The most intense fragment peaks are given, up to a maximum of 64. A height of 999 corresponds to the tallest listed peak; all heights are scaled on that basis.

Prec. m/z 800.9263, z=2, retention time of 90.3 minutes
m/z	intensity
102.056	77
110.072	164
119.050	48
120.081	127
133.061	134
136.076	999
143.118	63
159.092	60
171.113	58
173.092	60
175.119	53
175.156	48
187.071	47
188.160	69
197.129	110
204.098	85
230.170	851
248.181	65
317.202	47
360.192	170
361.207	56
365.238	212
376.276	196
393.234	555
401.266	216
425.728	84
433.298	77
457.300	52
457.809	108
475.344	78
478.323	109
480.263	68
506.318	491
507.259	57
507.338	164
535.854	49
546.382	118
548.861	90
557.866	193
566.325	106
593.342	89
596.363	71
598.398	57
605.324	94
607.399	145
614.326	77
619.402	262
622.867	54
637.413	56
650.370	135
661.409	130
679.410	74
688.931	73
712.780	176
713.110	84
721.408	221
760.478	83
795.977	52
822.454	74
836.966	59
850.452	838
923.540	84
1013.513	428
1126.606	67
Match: (+229.16)-SYLGAEYITAVAN (confident, 99%)
Mods: a TMT 6/10/11-plex tag on the N-terminus
Theoretical neutral mass: 1599.8347 Da
Share of listed intensity explained: 41%
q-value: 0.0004
Protein's organism: Felis catus
Specificity: one end was not made by the enzyme
What each peak is: immonium E = 102.056, y1 = 133.061, immonium Y = 136.076, y2-NH3 = 187.071, y2 = 204.098, tag ion = 230.170, b1 = 317.202, b2 = 480.263, b4 = 650.370, b5 = 721.408, a6 = 822.454, b6 = 850.452, b7 = 1013.513, b8 = 1126.606

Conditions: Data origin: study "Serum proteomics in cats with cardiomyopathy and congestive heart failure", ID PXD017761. Taxonomy: Felis catus. Recorded for this sample: material: serum. The digesting enzyme was trypsin. Recorded on Q Exactive.